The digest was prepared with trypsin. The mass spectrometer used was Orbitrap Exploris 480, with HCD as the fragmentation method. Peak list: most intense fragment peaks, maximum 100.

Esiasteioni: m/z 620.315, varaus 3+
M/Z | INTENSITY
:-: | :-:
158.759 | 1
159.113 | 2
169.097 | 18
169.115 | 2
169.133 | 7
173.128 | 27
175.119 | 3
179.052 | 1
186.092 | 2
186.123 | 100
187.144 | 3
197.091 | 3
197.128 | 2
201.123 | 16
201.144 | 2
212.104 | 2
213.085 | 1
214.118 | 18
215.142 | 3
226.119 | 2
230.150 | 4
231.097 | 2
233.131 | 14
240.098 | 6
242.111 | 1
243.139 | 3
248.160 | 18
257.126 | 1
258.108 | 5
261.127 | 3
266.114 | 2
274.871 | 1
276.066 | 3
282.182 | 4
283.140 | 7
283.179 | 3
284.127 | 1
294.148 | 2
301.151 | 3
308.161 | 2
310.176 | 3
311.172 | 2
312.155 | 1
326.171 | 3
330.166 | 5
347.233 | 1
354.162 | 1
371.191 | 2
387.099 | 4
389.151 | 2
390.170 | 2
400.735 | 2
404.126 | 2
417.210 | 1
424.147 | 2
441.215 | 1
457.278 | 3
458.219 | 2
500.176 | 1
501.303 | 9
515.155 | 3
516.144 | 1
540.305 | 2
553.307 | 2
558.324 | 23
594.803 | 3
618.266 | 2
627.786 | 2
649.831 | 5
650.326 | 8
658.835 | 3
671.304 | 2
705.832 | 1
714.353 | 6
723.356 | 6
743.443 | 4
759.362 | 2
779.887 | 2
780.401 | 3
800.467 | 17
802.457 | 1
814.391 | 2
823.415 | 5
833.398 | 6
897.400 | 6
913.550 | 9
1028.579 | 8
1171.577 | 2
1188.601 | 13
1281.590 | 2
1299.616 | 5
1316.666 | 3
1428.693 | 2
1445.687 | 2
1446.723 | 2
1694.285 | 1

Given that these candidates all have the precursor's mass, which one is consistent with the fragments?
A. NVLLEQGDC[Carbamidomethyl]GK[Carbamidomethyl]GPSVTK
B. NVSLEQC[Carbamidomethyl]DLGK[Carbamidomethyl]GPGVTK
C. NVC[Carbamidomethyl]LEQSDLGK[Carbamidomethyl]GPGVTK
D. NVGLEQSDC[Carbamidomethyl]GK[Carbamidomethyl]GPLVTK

Pick B, NVSLEQC[Carbamidomethyl]DLGK[Carbamidomethyl]GPGVTK.

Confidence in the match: strong
Fragment ions: 173.128 = SL-CO internal; 186.123 = a2; 197.091 = b2-NH3; 201.123 = SL internal; 212.104 = GPG internal; 214.118 = b2; 230.150 = y2-H2O; 240.098 = EQ-H2O internal; 248.160 = y2; 258.108 = EQ internal; 276.066 = C[Carbamidomethyl]D internal; 283.140 = b3-H2O; 284.127 = b3-NH3; 301.151 = b3; 311.172 = GPGV internal; 312.155 = SLE-H2O internal; 330.166 = SLE internal; 347.233 = y3; 371.191 = LEQ internal; 389.151 = C[Carbamidomethyl]DL internal; 400.735 = y8^2+; 404.126 = QC[Carbamidomethyl]D internal; 457.278 = y9^2+; 501.303 = y5; 540.305 = y6-H2O; 558.324 = y6; 594.803 = y11^2+; 649.831 = y12-H2O^2+; 650.326 = y12-NH3^2+; 658.835 = y12^2+; 671.304 = b12-NH3^2+; 714.353 = y13-H2O^2+; 723.356 = y13^2+; 743.443 = y7; 779.887 = y14^2+; 800.467 = y8; 823.415 = y15^2+; 913.550 = y9; 1028.579 = y10; 1171.577 = y11-NH3; 1188.601 = y11; 1299.616 = y12-NH3; 1316.666 = y12; 1428.693 = y13-NH3; 1445.687 = y13